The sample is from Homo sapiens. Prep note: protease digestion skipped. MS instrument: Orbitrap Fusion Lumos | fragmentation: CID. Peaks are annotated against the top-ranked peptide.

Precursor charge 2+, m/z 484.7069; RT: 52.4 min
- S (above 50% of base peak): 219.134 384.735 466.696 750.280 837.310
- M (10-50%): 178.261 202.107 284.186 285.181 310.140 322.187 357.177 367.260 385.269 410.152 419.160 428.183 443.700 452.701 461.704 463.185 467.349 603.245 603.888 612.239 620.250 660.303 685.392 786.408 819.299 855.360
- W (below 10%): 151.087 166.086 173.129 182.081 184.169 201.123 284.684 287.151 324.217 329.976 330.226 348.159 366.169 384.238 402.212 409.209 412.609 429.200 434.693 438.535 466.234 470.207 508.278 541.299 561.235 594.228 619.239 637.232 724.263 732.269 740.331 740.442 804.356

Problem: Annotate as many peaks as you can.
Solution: y2 219.134; y3 366.169; y5 612.239; y6 740.331; y7 855.360; y7++ 428.183; b3 357.177; b5 603.245; b6 750.280; b7 837.310; b7++ 419.160; y2-H2O 201.123; y3-H2O 348.159; y4-H2O 463.185; y5-H2O 594.228; b4-H2O 470.207; b6-H2O 732.269; b7-H2O 819.299; b7-H2O++ 410.152

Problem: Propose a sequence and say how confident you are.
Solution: (ac)-ADKMDM(ox)SL (very strong, 98%)